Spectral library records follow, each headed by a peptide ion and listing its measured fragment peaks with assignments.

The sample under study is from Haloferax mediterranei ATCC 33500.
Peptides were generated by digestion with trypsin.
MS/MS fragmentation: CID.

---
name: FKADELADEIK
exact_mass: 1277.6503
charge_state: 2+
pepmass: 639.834
m_z: [77.01,102.05,129.10,130.09,140.07,150.06,210.03,230.11,231.15,249.10,258.11,259.15,260.20,265.12,274.10,276.17,298.10,361.19,389.24,450.72,471.73,504.26,519.25,524.20,525.53,538.07,566.29,620.76,627.92,630.80,631.03,633.33,676.27,700.28,739.34,770.00,873.41,878.38,1003.50,1032.48]
height: [6.9,15.7,100.0,8.0,7.4,12.8,10.9,11.7,10.8,7.7,6.9,11.2,19.4,8.1,14.1,28.3,7.6,6.1,10.4,6.1,12.7,8.5,8.8,11.0,8.2,6.0,12.1,7.3,6.9,6.5,11.6,7.0,7.0,12.4,7.1,6.1,6.9,8.0,25.3,10.6]
label: [null,"immonium E","y1-H2O","y1-NH3",null,null,null,null,null,null,null,"b2-NH3","y2",null,null,"b2",null,null,"y3",null,null,"y4",null,null,null,null,"y10++",null,null,null,null,null,null,null,null,null,"b8-NH3",null,"y9",null]
ID confidence: secure, 99%

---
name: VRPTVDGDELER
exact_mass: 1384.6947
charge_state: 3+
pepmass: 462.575
m_z: [70.06,72.08,86.10,102.05,110.07,115.09,143.08,158.09,175.12,225.12,254.17,256.18,263.18,272.12,277.18,304.16,319.38,325.69,361.15,361.82,375.28,417.19,417.25,421.18,440.24,444.20,444.89,445.26,450.51,451.61,454.27,546.29,547.28,553.34,564.71,585.26,652.37,661.32,822.40,833.37]
height: [22.9,100.0,59.9,40.8,16.2,89.5,38.7,22.8,17.4,36.5,21.0,51.2,38.7,40.5,21.4,33.3,20.7,16.6,16.5,18.4,16.2,17.5,44.9,17.5,21.1,20.6,18.8,24.1,17.7,19.5,36.4,39.3,16.8,31.3,20.0,30.1,20.5,17.4,20.4,26.6]
label: ["immonium P","immonium V","immonium L/I","immonium E",null,null,null,null,"y1",null,null,"b2",null,null,"b5++","y2",null,"b6-H2O++",null,null,null,"y7++","y3",null,null,null,null,null,null,null,"b4","y4",null,"b5",null,"int(PTVDGD)",null,"y5","b8-H2O","y7"]
ID confidence: secure, 99%

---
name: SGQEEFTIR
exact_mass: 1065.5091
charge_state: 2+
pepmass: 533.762
m_z: [75.05,101.07,120.08,129.07,145.06,162.08,186.09,229.12,241.08,259.11,273.12,324.18,371.19,389.25,402.15,449.25,452.73,453.22,462.23,462.75,475.17,482.22,496.17,499.18,512.75,515.75,516.74,522.74,525.25,536.32,647.35,665.36,683.80,684.75,761.32,794.40,795.39,824.37,905.44,922.46]
height: [19.8,82.2,31.6,15.6,18.5,30.4,28.7,15.3,24.0,21.7,66.7,28.2,15.4,25.8,17.8,17.5,24.5,22.6,22.8,16.5,31.0,36.8,16.3,18.8,22.5,19.5,21.8,30.8,53.7,83.8,17.0,44.3,16.5,18.4,15.5,100.0,28.5,16.1,19.6,18.7]
label: [null,"immonium Q","immonium F",null,"b2",null,"int(GQ)",null,null,null,"b3","y5-H2O++",null,"y3","b4",null,"y7-H2O++","y7-NH3++",null,null,null,null,null,null,null,null,null,null,"prec-NH3++","y4","y5-H2O","y5",null,null,"b7-H2O","y6",null,null,"y7-NH3","y7"]
ID confidence: secure, 99%

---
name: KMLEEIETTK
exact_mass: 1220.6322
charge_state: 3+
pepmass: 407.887
m_z: [56.05,70.06,84.04,84.08,86.10,102.05,110.07,112.09,129.10,130.05,136.07,147.11,172.07,175.09,175.11,185.09,197.13,201.12,248.16,276.16,308.69,310.78,325.13,333.68,342.69,349.21,386.27,393.18,398.14,399.17,413.71,428.48,460.24,478.25,479.25,479.72,504.26,561.26,631.31,744.40]
height: [8.4,10.6,8.6,20.1,100.0,22.7,10.9,10.7,8.5,8.7,16.4,10.8,8.4,8.7,14.6,12.0,10.3,10.2,8.3,9.7,8.2,10.4,8.4,10.5,8.5,11.5,8.5,9.9,10.2,11.0,8.7,9.6,13.1,34.4,13.4,11.9,10.8,22.4,20.3,8.4]
label: [null,null,null,"immonium K-NH3","immonium L/I","immonium E",null,null,null,null,null,"y1",null,null,"y3++",null,null,null,"y2",null,null,null,null,null,null,"y3",null,null,null,null,null,null,"y4-H2O","y4",null,null,null,null,"b5","b6"]
ID confidence: secure, 99%